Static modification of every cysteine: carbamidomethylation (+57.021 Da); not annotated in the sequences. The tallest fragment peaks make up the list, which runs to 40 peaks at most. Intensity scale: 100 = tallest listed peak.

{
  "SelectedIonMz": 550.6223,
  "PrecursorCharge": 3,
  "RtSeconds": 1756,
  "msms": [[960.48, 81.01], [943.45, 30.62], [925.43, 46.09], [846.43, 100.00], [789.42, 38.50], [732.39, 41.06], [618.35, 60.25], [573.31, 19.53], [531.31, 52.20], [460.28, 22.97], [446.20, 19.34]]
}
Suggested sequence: IIYGGSVNGGNSAELAK
Confidence in the match: probable
Mass error: +1.8 ppm; Intensity explained: 87%; Bond coverage: 7 of 16
Ions assigned: 460.28 = y4 | 531.31 = y5 | 573.31 = b6-18 | 618.35 = y6 | 732.39 = y7 | 789.42 = y8 | 846.43 = y9 | 943.45 = y10-17 | 960.48 = y10

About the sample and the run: The biological source of the sample is Arabidopsis thaliana. The digesting enzyme was trypsin. Instrument of acquisition: Q Exactive.